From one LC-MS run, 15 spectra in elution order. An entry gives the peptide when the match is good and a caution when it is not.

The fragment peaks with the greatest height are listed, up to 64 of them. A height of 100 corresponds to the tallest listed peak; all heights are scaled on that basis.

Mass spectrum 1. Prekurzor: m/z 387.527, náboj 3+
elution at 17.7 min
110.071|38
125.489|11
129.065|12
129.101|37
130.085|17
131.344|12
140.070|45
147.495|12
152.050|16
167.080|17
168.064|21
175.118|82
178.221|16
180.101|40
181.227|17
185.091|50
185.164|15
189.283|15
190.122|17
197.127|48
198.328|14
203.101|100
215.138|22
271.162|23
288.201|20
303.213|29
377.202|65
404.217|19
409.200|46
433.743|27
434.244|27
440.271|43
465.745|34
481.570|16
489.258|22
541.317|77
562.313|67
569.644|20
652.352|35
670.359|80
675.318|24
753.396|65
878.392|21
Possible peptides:
1. TELM(+15.99)ETHKR (99%)
Theoretical neutral mass: 1159.5656 Da; Matched intensity: 54%; Protein's organism: Flavobacterium johnsoniae; Neutral mass: 1159.559 Da; Peptide ends: one end was not made by the enzyme
Fragment assignments: 110.071 imm. H, 175.118 y1+, 203.101 a2+, 271.162 y4++, 303.213 y2+, 377.202 y6-CH4SO++, 409.200 y6++, 433.743 y7-CH4SO++, 434.244 y7-CH4SO++ iso1, 440.271 y3+, 465.745 y7++, 541.317 y4+, 652.352 y5-H2O+, 670.359 y5+, 753.396 y6-CH4SO+

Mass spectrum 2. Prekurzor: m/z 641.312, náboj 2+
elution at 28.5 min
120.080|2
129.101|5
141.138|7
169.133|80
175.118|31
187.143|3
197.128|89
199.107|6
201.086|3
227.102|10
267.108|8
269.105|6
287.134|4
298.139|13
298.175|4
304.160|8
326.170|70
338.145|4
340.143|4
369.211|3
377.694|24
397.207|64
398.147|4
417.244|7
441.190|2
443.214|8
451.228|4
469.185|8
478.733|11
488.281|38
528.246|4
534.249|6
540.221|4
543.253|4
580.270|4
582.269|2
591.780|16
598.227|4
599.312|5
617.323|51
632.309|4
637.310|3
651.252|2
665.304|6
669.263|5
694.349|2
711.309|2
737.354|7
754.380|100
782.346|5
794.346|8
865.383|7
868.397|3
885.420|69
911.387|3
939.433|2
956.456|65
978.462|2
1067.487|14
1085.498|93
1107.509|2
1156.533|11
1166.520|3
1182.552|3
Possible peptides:
1. (+26.02)-VAEAMHEAIER (70%)
Neutral mass: 1280.609 Da
Fragment assignments: 169.133 a2+, 175.118 y1+, 197.128 b2+, 201.086 int(AE), 267.108 int(HE), 269.105 int(MH), 287.134 y2-NH3+, 298.175 a3+, 304.160 y2+, 326.170 b3+, 338.145 int(HEA), 340.143 int(AMH), 369.211 a4+, 377.694 y6++, 397.207 b4+, 398.147 int(MHE), 417.244 y3+, 443.214 y7++, 451.228 int(HEAI), 469.185 int(EAMH), 478.733 y8++, 488.281 y4+, 528.246 b5+, 534.249 y9-H2O++, 543.253 y9++, 599.312 y5-H2O+, 617.323 y5+, 632.309 precursor-H2O++, 637.310 a6+, 665.304 b6+, 737.354 y6-NH3+, 754.380 y6+, 794.346 b7+, 865.383 b8+, 868.397 y7-NH3+, 885.420 y7+, 939.433 y8-NH3+, 956.456 y8+, 978.462 b9+, 1067.487 y9-H2O+, 1085.498 y9+, 1107.509 b10+, 1156.533 y10+

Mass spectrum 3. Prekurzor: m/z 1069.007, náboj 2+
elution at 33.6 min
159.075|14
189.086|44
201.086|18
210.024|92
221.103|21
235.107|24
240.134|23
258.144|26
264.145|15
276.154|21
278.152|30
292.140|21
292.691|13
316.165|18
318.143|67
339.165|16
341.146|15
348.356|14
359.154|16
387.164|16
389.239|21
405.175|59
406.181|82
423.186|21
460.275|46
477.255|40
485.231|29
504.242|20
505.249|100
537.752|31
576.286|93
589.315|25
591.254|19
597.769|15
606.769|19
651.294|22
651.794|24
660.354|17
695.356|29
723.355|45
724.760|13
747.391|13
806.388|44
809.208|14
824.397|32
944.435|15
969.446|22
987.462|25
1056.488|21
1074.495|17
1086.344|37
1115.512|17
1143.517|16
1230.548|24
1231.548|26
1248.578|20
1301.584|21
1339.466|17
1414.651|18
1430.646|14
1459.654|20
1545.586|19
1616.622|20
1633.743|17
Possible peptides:
1. (+26.02)-HGANVAFTYSSSAASAEALEK (30%)
Neutral mass: 2135.999 Da
Fragment assignments: 159.075 int(SA), 201.086 int(AE), 221.103 b2+, 258.144 y2-H2O+, 264.145 a3+, 276.154 y2+, 292.140 b3+, 359.154 int(ASAE), 389.239 y3+, 406.181 b4+, 460.275 y4+, 477.255 a5+, 505.249 b5+, 537.752 b10++, 576.286 b6+, 589.315 y5+, 651.294 b13-H2O++, 651.794 b13-NH3++, 660.354 y6+, 695.356 a7+, 723.355 b7+, 747.391 y7+, 806.388 b8-H2O+, 824.397 b8+, 969.446 b9-H2O+, 987.462 b9+, 1056.488 b10-H2O+, 1074.495 b10+, 1143.517 b11-H2O+, 1230.548 b12-H2O+, 1231.548 b12-H2O+ iso1, 1301.584 b13-H2O+, 1414.651 y14+, 1459.654 b15-H2O+

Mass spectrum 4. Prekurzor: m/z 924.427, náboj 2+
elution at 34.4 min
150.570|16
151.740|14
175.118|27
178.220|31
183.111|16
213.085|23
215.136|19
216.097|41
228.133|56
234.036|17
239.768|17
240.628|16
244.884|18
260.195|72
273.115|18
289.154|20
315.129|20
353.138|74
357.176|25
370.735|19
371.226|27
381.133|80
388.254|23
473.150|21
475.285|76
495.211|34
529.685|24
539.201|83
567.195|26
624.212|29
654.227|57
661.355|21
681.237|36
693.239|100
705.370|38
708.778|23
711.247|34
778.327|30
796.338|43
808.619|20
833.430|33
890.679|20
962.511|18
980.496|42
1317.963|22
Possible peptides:
1. LNEADSTIFQTESQLK plus an aluminium ion in place of three protons (+23.958 Da), site not determined (90%)
Protein's organism: Flavobacterium johnsoniae; Neutral mass: 1846.839 Da
Fragment assignments: 215.136 int(TI), 216.097 int(SQ), 228.133 b2+, 260.195 y2+, 353.138 a3+, 371.226 y3-NH3+, 381.133 b3+, 388.254 y3+, 475.285 y4+, 539.201 a5+, 567.195 b5+, 654.227 b6+, 705.370 y6+, 833.430 y7+, 980.496 y8+

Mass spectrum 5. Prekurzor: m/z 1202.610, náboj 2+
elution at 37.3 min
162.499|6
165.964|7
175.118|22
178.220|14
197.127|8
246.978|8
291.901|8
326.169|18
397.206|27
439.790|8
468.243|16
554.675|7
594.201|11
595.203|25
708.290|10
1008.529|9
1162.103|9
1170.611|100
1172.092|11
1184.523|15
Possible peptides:
1. (+26.02)-AVEAAYGVTIVSVNTM(+15.99)NVRPDR (40%)
Neutral mass: 2403.205 Da
Fragment assignments: 175.118 y1+, 197.127 b2+, 326.169 b3+, 397.206 b4+, 468.243 b5+, 1170.611 precursor-CH4SO++

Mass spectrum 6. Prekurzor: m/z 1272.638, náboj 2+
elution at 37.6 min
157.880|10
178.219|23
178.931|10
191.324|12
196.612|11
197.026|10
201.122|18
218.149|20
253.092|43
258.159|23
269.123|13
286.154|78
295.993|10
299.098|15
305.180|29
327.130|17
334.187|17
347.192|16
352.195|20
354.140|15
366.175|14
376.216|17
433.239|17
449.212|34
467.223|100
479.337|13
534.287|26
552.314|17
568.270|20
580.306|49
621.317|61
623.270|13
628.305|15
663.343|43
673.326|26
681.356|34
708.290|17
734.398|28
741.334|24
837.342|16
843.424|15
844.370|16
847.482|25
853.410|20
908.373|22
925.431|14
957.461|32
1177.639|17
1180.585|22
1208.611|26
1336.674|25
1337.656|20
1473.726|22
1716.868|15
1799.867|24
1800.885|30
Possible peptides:
1. VWINDSIELHC(+57.02)ETVIISTGASAK with an M+1 precursor (99%)
Theoretical neutral mass: 2542.2737 Da; Matched intensity: 36%; Protein's organism: Flavobacterium johnsoniae; Neutral mass: 2543.261 Da (M+1 peak)
Fragment assignments: 201.122 y2-NH3+, 218.149 y2+, 258.159 a2+, 286.154 b2+, 305.180 y3+, 376.216 y4+, 433.239 y5+, 534.287 y6+, 580.306 y12-NH3++, 621.317 y7+, 628.305 b5+, 734.398 y8+, 847.482 y9+, 957.461 b8+, 1336.674 y13+, 1473.726 y14+

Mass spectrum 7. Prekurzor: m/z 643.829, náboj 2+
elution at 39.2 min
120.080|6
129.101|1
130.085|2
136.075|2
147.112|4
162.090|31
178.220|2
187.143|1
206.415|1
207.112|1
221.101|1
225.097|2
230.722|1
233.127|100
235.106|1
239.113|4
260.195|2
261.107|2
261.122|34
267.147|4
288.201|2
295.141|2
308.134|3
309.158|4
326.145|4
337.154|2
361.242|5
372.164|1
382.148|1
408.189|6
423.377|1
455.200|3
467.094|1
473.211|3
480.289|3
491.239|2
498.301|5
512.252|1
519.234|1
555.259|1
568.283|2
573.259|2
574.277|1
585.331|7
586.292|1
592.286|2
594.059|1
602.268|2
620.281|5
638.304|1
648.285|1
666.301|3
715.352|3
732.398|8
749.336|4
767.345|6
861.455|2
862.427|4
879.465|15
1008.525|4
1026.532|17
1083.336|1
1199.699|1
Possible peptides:
1. (+26.02)-AYFFFSHTIK (85%)
Theoretical neutral mass: 1285.6495 Da; Matched intensity: 73%; Protein's organism: Flavobacterium johnsoniae; Neutral mass: 1285.643 Da
Fragment assignments: 120.080 imm. F, 129.101 y1-H2O+, 130.085 y1-NH3+, 136.075 imm. Y, 147.112 y1+, 207.112 int(FS-CO), 221.101 int(HT-H2O), 225.097 int(SH), 233.127 a2+, 235.106 int(FS), 239.113 int(HT), 260.195 y2+, 261.122 b2+, 267.147 int(FF-CO), 295.141 int(FF), 308.134 int(SHT-H2O), 326.145 int(SHT), 361.242 y3+, 372.164 int(FSH), 408.189 b3+, 473.211 int(FSHT), 480.289 y4-H2O+, 498.301 y4+, 519.234 int(FFSH), 555.259 b4+, 585.331 y5+, 586.292 y9-H2O++, 732.398 y6+, 861.455 y7-H2O+, 879.465 y7+, 1008.525 y8-H2O+, 1026.532 y8+

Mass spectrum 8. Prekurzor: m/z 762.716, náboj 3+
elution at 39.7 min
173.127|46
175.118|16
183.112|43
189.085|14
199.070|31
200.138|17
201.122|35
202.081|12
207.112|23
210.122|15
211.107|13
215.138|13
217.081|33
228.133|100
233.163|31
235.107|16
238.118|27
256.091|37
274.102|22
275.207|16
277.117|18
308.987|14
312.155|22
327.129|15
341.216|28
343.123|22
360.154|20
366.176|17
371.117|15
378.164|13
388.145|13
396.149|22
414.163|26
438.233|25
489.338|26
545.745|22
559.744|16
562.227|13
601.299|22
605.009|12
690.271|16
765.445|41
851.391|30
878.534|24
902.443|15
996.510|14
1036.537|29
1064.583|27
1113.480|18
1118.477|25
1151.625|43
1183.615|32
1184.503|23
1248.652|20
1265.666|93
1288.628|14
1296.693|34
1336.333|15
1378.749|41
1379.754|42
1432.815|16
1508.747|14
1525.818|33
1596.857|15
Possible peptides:
1. ISESN(+0.98)GTAFINSGELFETLKK (90%)
Theoretical neutral mass: 2285.1427 Da; Matched intensity: 42%; Protein's organism: Flavobacterium johnsoniae; Neutral mass: 2285.126 Da
Fragment assignments: 173.127 a2+, 183.112 b2-H2O+, 201.122 b2+, 256.091 int(N(+0.98)GT-H2O), 274.102 int(N(+0.98)GT), 275.207 y2+, 312.155 b3-H2O+, 360.154 int(FET-H2O), 378.164 int(FET), 388.145 int(NSGE), 489.338 y4+, 765.445 y6+, 878.534 y7+, 1064.583 y9+, 1151.625 y10+, 1248.652 y11-NH3+, 1265.666 y11+, 1378.749 y12+, 1379.754 y12+ iso1, 1525.818 y13+, 1596.857 y14+

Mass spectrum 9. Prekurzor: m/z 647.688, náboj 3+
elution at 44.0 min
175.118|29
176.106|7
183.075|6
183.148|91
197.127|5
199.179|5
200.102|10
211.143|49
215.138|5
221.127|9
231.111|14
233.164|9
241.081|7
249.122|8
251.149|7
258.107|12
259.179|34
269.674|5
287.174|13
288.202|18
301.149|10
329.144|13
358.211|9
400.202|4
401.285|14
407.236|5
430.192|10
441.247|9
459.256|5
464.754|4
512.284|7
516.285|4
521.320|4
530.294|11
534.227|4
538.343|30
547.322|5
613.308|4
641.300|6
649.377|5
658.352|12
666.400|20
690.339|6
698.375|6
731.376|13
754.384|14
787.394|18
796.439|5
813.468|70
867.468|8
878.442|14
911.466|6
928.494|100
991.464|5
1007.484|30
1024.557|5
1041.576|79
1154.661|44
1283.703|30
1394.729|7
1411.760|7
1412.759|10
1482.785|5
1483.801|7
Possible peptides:
1. PLFTAQEIIDFQHLIR (99%)
Theoretical neutral mass: 1940.0520 Da; Matched intensity: 79%; Protein's organism: Flavobacterium johnsoniae; Neutral mass: 1940.042 Da
Fragment assignments: 175.118 y1+, 183.148 a2+, 200.102 int(AQ), 211.143 b2+, 221.127 int(FT-CO), 231.111 int(FT-H2O), 249.122 int(FT), 251.149 int(HL), 258.107 int(QE), 269.674 y4++, 288.202 y2+, 301.149 int(TAQ), 329.144 int(AQE), 358.211 b3+, 401.285 y3+, 407.236 y6++, 430.192 int(TAQE), 441.247 b4-H2O+, 459.256 b4+, 464.754 y7++, 512.284 b5-H2O+, 521.320 y4-NH3+, 530.294 b5+, 538.343 y4+, 649.377 y5-NH3+, 658.352 b6+, 666.400 y5+, 787.394 b7+, 796.439 y6-NH3+, 813.468 y6+, 911.466 y7-NH3+, 928.494 y7+, 1024.557 y8-NH3+, 1041.576 y8+, 1154.661 y9+, 1283.703 y10+, 1394.729 y11-NH3+, 1411.760 y11+, 1412.759 y11+ iso1, 1482.785 y12+, 1483.801 y12+ iso1

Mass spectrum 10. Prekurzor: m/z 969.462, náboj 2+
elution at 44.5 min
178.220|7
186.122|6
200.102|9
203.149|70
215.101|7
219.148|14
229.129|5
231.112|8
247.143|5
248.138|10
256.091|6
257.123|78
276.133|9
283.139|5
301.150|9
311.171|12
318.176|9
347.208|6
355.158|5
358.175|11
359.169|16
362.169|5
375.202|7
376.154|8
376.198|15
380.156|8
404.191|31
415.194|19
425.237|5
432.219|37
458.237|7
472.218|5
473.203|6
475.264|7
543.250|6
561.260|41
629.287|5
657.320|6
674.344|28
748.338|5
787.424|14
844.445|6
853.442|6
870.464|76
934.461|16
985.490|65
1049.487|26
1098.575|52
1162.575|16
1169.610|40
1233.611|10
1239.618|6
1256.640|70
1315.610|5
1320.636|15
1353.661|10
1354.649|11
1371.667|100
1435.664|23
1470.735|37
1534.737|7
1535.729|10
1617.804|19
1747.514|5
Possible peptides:
1. GAQFVDSAIDM(+15.99)IIENDR(+28.03) (90%)
Theoretical neutral mass: 1936.9200 Da; Matched intensity: 81%; Protein's organism: Flavobacterium johnsoniae; Neutral mass: 1936.909 Da
Fragment assignments: 186.122 y1-NH3+, 203.149 y1+, 229.129 a3+, 257.123 b3+, 301.150 y2-NH3+, 318.176 y2+, 362.169 int(FVD), 375.202 int(QFV), 376.154 int(IDM(+15.99)), 376.198 a4+, 404.191 b4+, 415.194 y3-NH3+, 432.219 y3+, 543.250 y4-H2O+, 561.260 y4+, 657.320 y5-NH3+, 674.344 y5+, 787.424 y6+, 870.464 y7-CH4SO+, 934.461 y7+, 985.490 y8-CH4SO+, 1049.487 y8+, 1098.575 y9-CH4SO+, 1162.575 y9+, 1169.610 y10-CH4SO+, 1233.611 y10+, 1256.640 y11-CH4SO+, 1320.636 y11+, 1371.667 y12-CH4SO+, 1435.664 y12+, 1470.735 y13-CH4SO+, 1534.737 y13+, 1535.729 y13+ iso1, 1617.804 y14-CH4SO+

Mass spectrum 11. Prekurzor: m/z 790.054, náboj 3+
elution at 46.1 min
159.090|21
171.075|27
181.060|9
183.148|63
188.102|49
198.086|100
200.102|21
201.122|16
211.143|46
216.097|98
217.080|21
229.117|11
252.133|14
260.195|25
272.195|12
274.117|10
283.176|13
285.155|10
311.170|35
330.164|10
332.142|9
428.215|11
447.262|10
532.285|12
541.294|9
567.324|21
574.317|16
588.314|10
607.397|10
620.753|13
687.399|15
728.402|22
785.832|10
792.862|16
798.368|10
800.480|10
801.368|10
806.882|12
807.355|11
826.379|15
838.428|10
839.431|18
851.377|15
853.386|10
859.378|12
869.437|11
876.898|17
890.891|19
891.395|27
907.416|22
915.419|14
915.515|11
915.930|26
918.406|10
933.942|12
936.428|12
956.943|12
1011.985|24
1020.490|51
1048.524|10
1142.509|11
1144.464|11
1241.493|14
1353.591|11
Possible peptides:
1. NTIPIIDNYEELDLLQGEIK, carrying a calcium ion in place of two protons (+37.947 Da) at an undetermined site (40%)
Neutral mass: 2367.140 Da
Fragment assignments: 188.102 a2+, 198.086 b2-H2O+, 216.097 b2+, 260.195 y2+, 311.170 b3-H2O+, 428.215 int(LQGE), 574.317 y5+, 687.399 y6+, 800.480 y7+, 801.368 y13++, 915.419 y15++, 915.515 y8+, 1011.985 y17-NH3++, 1020.490 y17++

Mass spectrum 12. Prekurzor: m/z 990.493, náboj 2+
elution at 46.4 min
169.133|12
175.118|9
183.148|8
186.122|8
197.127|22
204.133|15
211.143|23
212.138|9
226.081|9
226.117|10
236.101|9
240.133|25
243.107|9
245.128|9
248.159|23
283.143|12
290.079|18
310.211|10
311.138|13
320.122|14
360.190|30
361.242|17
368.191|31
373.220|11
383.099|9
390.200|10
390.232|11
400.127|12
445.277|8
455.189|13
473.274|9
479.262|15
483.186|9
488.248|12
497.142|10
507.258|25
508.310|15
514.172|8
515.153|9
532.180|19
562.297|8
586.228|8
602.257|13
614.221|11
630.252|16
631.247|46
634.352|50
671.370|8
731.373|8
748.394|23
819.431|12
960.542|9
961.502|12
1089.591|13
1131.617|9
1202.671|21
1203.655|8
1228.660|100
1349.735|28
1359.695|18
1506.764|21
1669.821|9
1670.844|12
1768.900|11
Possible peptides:
1. (+27.99)-M(+15.99)NQNVFIELVNPFKDK (75%)
Neutral mass: 1978.971 Da
Fragment assignments: 226.081 b2-CH4SO+, 290.079 b2+, 373.220 int(PFK), 390.200 int(FIE), 390.232 y3+, 400.127 b3-H2O+, 488.248 int(PFKD), 514.172 b4-H2O+, 515.153 b4-NH3+, 532.180 b4+, 614.221 b5-NH3+, 631.247 b5+, 634.352 y5+, 731.373 y6-NH3+, 748.394 y6+, 960.542 y8+, 1089.591 y9+, 1202.671 y10+, 1349.735 y11+

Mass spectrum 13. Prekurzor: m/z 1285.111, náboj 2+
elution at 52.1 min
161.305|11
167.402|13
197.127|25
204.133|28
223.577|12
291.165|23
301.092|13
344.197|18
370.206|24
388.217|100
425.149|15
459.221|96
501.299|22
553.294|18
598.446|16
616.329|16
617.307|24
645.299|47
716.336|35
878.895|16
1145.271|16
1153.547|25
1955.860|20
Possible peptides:
1. (+26.02)-LGFDWASSLYHLSYGMVDLPSGK (90%)
Theoretical neutral mass: 2568.2359 Da; Matched intensity: 76%; Protein's organism: Flavobacterium johnsoniae; Neutral mass: 2568.207 Da
Fragment assignments: 197.127 b2+, 204.133 y2+, 291.165 y3+, 344.197 b3+, 370.206 y4-H2O+, 388.217 y4+, 459.221 b4+, 501.299 y5+, 616.329 y6+, 617.307 a5+, 645.299 b5+, 716.336 b6+, 1153.547 y11+

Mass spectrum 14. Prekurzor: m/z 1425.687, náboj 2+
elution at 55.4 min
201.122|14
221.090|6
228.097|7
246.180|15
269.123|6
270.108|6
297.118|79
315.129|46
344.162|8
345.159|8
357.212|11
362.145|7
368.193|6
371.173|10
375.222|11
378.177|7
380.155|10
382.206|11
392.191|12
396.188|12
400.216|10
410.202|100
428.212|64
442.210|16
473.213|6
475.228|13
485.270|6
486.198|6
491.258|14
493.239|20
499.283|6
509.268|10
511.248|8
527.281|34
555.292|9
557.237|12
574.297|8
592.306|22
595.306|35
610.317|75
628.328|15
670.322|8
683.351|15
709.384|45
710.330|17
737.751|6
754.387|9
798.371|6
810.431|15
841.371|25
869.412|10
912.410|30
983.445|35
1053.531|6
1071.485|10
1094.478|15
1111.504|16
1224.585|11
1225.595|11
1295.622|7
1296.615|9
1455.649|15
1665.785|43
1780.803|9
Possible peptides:
1. (+42.01)-GAGSIVTVTEIDPIC(+57.02)ALQAAMDGYEVK (90%)
Theoretical neutral mass: 2849.3827 Da; Matched intensity: 79%; Protein's organism: Flavobacterium johnsoniae; Neutral mass: 2849.359 Da
Fragment assignments: 201.122 int(SI), 221.090 int(GY), 228.097 b3+, 246.180 y2+, 297.118 b4-H2O+, 315.129 b4+, 345.159 int(IC(+57.02)A), 357.212 y3-H2O+, 371.173 int(PIC(+57.02)), 375.222 y3+, 400.216 a5+, 410.202 b5-H2O+, 428.212 b5+, 442.210 int(PIC(+57.02)A), 473.213 int(C(+57.02)ALQ), 486.198 int(DPIC(+57.02)), 499.283 a6+, 509.268 b6-H2O+, 527.281 b6+, 555.292 int(PIC(+57.02)AL), 595.306 y5+, 610.317 b7-H2O+, 628.328 b7+, 683.351 int(PIC(+57.02)ALQ), 709.384 b8-H2O+, 710.330 y6+, 810.431 b9-H2O+, 841.371 y7+, 912.410 y8+, 983.445 y9+, 1094.478 y10-NH3+, 1111.504 y10+, 1224.585 y11+, 1225.595 y11+ iso1, 1295.622 y12+, 1296.615 y12+ iso1, 1455.649 y13+, 1665.785 y15+, 1780.803 y16+

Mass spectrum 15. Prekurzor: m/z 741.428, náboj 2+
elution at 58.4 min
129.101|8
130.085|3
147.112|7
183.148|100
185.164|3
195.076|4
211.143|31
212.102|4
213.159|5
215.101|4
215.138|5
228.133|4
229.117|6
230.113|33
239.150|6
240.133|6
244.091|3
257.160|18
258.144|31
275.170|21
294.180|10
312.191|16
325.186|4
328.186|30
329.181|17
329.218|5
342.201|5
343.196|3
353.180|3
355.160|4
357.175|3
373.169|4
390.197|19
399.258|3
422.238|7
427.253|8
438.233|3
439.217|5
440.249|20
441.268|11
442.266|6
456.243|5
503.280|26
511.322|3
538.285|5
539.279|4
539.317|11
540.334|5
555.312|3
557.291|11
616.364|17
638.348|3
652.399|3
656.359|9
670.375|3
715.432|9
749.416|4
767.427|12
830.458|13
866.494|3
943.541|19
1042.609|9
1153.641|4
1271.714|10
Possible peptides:
1. PITQVLDVILDQK (99%)
Theoretical neutral mass: 1480.8501 Da; Matched intensity: 88%; Protein's organism: Flavobacterium johnsoniae; Neutral mass: 1480.841 Da; Peptide ends: one end was not made by the enzyme
Fragment assignments: 129.101 y1-H2O+, 130.085 y1-NH3+, 147.112 y1+, 183.148 a2+, 185.164 int(VL-CO), 211.143 b2+, 212.102 int(TQ-H2O), 213.159 int(VL), 215.101 int(DV), 215.138 int(IT), 228.133 int(QV), 229.117 int(LD), 230.113 int(TQ), 244.091 int(DQ), 257.160 y2-H2O+, 258.144 y2-NH3+, 275.170 y2+, 294.180 b3-H2O+, 312.191 b3+, 325.186 int(ITQ-H2O), 328.186 int(VLD), 329.181 int(TQV), 342.201 int(ILD), 343.196 int(ITQ), 357.175 int(LDQ), 373.169 y3-NH3+, 390.197 y3+, 422.238 b4-H2O+, 427.253 int(VLDV), 440.249 b4+, 441.268 int(LDVI), 442.266 int(ITQV), 456.243 int(QVLD), 503.280 y4+, 511.322 a5+, 539.317 b5+, 616.364 y5+, 652.399 b6+, 715.432 y6+, 749.416 b7-H2O+, 767.427 b7+, 830.458 y7+, 866.494 b8+, 943.541 y8+, 1042.609 y9+, 1153.641 y10-NH3+, 1271.714 y11+

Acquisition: The sample was prepared from Flavobacterium johnsoniae UW101. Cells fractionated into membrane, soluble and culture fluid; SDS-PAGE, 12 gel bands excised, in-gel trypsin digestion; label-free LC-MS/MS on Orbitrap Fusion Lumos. Recorded for this sample: strain: UW101; material: soluble fraction; extract: SDS-PAGE gel bands, trypsin digest. Protease for the digest: trypsin. Measured on Orbitrap Fusion Lumos.